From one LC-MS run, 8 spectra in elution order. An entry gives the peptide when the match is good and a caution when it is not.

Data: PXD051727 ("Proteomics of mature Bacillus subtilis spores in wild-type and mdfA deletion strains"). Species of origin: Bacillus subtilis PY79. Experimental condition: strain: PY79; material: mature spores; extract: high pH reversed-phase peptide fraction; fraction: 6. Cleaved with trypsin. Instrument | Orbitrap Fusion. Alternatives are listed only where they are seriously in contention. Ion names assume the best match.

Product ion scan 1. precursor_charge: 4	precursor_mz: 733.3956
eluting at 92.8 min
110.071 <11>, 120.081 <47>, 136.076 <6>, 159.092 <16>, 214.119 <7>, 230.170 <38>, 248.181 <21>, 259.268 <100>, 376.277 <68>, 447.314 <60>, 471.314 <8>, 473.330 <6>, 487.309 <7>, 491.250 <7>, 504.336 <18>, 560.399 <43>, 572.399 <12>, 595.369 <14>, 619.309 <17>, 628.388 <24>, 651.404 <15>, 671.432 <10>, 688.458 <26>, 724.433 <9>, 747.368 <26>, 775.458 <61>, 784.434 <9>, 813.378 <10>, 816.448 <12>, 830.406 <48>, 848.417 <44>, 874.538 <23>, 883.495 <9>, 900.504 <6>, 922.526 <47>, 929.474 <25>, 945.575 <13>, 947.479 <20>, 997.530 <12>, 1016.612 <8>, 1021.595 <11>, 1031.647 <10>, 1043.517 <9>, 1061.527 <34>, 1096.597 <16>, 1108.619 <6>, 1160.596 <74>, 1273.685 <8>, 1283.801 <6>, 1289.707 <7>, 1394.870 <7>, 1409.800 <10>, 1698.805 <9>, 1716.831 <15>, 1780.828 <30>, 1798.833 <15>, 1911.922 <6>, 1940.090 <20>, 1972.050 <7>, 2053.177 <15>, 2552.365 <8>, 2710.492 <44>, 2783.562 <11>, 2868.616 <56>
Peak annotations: 376.28 [y1] | 504.34 [y2] | 651.40 [y3] | 487.31 [y2-NH3] | 900.50 [y14-NH3^2] | 1780.83 [b13-NH3] | 110.07 [Imm-H] | 120.08 [Imm-F] | 136.08 [Imm-Y] | 230.17 [intact tag]
Best hit: (+229.16)-M(+15.99)FYAVQQSEHTETLVVGLFQK(+229.16) at M+1 0.45

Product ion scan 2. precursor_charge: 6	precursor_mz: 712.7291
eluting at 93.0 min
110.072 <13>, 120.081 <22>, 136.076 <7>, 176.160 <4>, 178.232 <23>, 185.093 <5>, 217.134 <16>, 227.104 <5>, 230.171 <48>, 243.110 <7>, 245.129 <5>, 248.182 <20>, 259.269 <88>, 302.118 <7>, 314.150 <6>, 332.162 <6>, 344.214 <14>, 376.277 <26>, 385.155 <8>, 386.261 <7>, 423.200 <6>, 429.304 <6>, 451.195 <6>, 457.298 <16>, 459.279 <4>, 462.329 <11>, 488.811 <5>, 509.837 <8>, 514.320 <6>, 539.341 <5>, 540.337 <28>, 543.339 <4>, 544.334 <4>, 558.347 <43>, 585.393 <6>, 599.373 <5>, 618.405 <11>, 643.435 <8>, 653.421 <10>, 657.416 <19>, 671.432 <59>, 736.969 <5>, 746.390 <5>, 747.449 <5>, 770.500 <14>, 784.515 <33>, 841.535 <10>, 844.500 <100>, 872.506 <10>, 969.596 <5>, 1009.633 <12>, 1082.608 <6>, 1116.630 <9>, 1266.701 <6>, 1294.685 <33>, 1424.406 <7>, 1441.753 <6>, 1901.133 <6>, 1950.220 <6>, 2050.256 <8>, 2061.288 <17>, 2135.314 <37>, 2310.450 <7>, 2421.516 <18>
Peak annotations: 376.28 [y1] | 618.41 [y3] | 747.45 [y4] | 844.50 [y5] | 1082.61 [y7] | 1294.69 [y9] | 1441.75 [y10] | 344.21 [b1] | 457.30 [b2] | 558.35 [b3] | 671.43 [b4] | 784.52 [b5] | 540.34 [b3-H2O] | 653.42 [b4-H2O] | 429.30 [a2] | 643.44 [a4] | 217.13 [int. PF-CO] | 227.10 [int. PE] | 243.11 [int. AGN] | 245.13 [int. PF] | 302.12 [int. PGM(+15.99)] | 314.15 [int. AGNA] | 332.16 [int. PFS] | 451.20 [int. PDTH] | 585.39 [int. NIK(+229.16)] | 110.07 [Imm-H] | 120.08 [Imm-F] | 230.17 [intact tag]
Best hit: (+229.16)-NITILPFSAENIK(+229.16)PGM(+15.99)TVIAGNAFPDTHPEIEK(+229.16) at M+3 0.65; else (+229.16)-NITILPFSAEN(+0.98)IK(+229.16)PGM(+15.99)TVIAGNAFPDTHPEIEK(+229.16) at M+2 0.10; else (+229.16)-NITILPFSAENIK(+229.16)P(+15.99)GMTVIAGNAFPDTHPEIEK(+229.16) at M+3 0.10

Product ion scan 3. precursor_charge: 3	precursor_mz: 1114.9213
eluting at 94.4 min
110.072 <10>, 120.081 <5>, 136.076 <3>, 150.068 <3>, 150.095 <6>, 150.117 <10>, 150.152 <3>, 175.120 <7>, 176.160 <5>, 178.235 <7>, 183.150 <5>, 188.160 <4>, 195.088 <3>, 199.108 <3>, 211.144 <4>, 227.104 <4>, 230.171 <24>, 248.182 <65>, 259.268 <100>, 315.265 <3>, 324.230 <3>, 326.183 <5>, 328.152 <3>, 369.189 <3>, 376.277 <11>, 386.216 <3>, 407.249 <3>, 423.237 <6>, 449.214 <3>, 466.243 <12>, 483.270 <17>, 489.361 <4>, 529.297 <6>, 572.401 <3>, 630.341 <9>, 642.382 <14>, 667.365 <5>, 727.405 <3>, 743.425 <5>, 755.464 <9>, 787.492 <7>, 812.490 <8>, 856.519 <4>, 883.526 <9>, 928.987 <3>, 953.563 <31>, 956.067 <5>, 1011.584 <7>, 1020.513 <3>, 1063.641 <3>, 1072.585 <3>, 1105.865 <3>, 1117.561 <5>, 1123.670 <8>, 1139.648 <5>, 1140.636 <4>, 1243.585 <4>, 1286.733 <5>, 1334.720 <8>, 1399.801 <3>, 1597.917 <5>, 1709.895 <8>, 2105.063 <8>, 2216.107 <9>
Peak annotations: 376.28 [y1] | 489.36 [y2] | 529.30 [b4] | 642.38 [b5] | 755.46 [b6] | 812.49 [b7] | 883.53 [b8] | 1011.58 [b9] | 1139.65 [b10] | 667.37 [b12^2] | 572.40 [y3-CH4SO] | 787.49 [y5-CH4SO] | 1063.64 [y7-CH4SO] | 630.34 [b11-NH3^2] | 110.07 [Imm-H] | 120.08 [Imm-F] | 136.08 [Imm-Y] | 230.17 [intact tag]
Best hit: (+229.16)-GAGNLLGAQQHGFIDSVGFDLYSQM(+15.99)LK(+229.16) at M+2 0.85

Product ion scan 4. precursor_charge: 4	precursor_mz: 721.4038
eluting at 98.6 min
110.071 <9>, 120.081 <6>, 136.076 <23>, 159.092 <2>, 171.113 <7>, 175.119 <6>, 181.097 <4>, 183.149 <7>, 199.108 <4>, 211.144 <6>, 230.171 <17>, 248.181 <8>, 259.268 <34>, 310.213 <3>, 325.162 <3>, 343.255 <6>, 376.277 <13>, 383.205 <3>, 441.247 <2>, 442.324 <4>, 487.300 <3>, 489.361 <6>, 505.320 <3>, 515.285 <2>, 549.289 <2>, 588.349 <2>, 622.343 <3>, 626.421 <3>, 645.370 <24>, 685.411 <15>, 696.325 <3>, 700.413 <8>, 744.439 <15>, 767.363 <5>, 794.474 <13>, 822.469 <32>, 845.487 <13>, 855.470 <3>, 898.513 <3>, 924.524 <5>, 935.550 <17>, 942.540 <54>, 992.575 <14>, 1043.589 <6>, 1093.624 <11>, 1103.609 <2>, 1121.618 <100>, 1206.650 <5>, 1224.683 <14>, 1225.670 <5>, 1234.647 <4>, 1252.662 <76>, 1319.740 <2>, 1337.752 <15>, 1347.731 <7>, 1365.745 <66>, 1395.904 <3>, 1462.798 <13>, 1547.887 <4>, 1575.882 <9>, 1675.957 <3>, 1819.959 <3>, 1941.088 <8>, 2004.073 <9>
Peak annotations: 175.12 [y1] | 487.30 [y4] | 588.35 [y5] | 645.37 [y6] | 744.44 [y7] | 845.49 [y8] | 942.54 [y9] | 1043.59 [y10] | 1206.65 [y11] | 343.26 [b1] | 685.41 [b4] | 822.47 [b5] | 935.55 [b6] | 992.58 [b7] | 1121.62 [b8] | 1252.66 [b9] | 1365.75 [b10] | 1462.80 [b11] | 1575.88 [b12] | 924.52 [y9-H2O] | 1103.61 [b8-H2O] | 1234.65 [b9-H2O] | 1347.73 [b10-H2O] | 794.47 [a5] | 1093.62 [a8] | 1337.75 [a10] | 1547.89 [a12] | 171.11 [int. LG] | 181.10 [int. TP-H2O] | 183.15 [int. LP-CO] | 199.11 [int. TP] | 211.14 [int. LP] | 310.21 [int. PIV] | 110.07 [Imm-H] | 136.08 [Imm-Y] | 230.17 [intact tag]
Best hit: (+229.16)-LLNDHLGEMLPIVYTPTVGTAIQR at M+2 0.99

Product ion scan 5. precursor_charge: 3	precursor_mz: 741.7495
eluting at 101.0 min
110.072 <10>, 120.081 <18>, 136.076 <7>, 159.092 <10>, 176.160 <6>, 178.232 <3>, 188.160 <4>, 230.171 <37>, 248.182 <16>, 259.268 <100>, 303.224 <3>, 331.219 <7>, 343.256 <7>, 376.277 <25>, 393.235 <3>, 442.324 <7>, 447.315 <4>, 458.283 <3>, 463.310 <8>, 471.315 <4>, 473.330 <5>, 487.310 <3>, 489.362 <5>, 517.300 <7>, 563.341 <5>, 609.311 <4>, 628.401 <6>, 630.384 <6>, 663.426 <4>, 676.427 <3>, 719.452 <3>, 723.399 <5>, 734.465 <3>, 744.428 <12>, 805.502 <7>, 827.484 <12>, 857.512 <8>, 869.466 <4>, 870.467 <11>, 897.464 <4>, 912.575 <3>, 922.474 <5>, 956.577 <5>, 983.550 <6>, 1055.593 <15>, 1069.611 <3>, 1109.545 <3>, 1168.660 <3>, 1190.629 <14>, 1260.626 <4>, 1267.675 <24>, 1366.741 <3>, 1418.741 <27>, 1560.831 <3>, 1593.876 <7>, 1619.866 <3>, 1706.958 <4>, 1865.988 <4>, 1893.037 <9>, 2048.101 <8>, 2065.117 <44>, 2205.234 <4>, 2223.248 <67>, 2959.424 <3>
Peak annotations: no ion series assigned
Best hit: not identified

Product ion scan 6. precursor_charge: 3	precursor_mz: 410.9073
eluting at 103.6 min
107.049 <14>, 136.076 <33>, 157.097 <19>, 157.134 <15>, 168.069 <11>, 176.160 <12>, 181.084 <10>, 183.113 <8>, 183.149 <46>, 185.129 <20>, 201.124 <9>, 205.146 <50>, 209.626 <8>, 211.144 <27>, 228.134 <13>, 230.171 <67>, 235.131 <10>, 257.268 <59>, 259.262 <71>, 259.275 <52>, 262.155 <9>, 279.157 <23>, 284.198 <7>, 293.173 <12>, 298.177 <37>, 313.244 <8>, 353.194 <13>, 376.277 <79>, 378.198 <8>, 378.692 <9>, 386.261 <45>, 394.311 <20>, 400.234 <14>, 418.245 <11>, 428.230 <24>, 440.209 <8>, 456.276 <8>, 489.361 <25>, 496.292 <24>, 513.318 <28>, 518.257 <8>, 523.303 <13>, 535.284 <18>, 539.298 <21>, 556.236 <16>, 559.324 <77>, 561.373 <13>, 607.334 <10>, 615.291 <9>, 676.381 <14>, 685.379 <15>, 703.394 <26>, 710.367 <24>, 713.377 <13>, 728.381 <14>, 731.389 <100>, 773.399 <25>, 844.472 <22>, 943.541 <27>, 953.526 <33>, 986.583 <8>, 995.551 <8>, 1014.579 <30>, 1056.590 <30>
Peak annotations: no ion series assigned
Best hit: no reliable match

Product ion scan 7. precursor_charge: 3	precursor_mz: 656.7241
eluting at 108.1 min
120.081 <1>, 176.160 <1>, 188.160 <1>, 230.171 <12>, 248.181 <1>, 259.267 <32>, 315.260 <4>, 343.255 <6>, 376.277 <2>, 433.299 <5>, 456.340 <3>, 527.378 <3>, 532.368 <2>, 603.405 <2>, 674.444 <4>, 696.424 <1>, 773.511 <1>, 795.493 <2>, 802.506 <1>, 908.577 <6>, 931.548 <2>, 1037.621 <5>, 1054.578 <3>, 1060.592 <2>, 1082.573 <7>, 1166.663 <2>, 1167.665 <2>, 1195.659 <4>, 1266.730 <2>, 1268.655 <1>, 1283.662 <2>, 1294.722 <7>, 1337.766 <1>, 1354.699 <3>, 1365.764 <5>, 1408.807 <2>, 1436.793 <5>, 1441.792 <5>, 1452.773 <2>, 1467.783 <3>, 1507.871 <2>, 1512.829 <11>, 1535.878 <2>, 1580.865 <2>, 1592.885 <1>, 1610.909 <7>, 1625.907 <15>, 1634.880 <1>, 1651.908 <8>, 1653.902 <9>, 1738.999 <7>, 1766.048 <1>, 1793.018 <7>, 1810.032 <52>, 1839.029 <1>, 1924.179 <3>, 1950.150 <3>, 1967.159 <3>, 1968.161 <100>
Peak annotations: 376.28 [y1] | 433.30 [y2] | 532.37 [y3] | 603.41 [y4] | 773.51 [y6] | 1037.62 [y8] | 1166.66 [y9] | 1441.79 [y11] | 1512.83 [y12] | 1625.91 [y13] | 343.26 [b1] | 456.34 [b2] | 527.38 [b3] | 674.44 [b4] | 802.51 [b5] | 931.55 [b6] | 1082.57 [b7] | 1195.66 [b8] | 1294.72 [b9] | 1365.76 [b10] | 1436.79 [b11] | 1535.88 [b12] | 1592.89 [b13] | 315.26 [a1] | 1054.58 [a7] | 1167.67 [a8] | 1266.73 [a9] | 1337.77 [a10] | 1408.81 [a11] | 1507.87 [a12] | 1968.16 [precursor] | 120.08 [Imm-F] | 230.17 [intact tag]
Best hit: (+229.16)-LIAFQEEIVAAVGK(+229.16) with a sodium ion in place of a proton (+21.982 Da); the site is not settled 0.90

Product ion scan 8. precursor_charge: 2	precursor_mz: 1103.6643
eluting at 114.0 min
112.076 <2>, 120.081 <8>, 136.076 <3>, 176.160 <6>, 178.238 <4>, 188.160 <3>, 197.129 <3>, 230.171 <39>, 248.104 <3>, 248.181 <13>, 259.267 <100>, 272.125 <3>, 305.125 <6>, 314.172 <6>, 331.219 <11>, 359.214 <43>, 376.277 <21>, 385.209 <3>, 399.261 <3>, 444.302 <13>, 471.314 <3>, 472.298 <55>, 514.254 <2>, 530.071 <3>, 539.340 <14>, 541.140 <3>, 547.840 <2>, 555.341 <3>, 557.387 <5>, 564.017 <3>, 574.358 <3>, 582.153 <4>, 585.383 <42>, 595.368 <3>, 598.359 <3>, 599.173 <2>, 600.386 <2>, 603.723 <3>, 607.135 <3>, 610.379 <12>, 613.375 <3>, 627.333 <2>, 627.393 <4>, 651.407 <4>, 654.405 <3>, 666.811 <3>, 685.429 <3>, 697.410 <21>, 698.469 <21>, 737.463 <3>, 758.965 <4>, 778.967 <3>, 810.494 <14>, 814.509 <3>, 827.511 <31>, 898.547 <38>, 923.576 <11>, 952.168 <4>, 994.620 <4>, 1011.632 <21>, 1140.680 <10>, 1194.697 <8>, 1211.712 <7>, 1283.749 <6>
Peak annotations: 376.28 [y1] | 539.34 [y2] | 610.38 [y3] | 697.41 [y4] | 810.49 [y5] | 923.58 [y6] | 994.62 [y7] | 1194.70 [y9] | 359.21 [b1] | 472.30 [b2] | 585.38 [b3] | 698.47 [b4] | 827.51 [b5] | 898.55 [b6] | 1011.63 [b7] | 1140.68 [b8] | 1211.71 [b9] | 331.22 [a1] | 444.30 [a2] | 557.39 [a3] | 272.13 [int. EAA] | 314.17 [int. IEA] | 385.21 [int. AIEA] | 136.08 [Imm-Y] | 230.17 [intact tag]
Best hit: (+229.16)-EIIIEAIEAALISAYK(+229.16) at M+1 0.99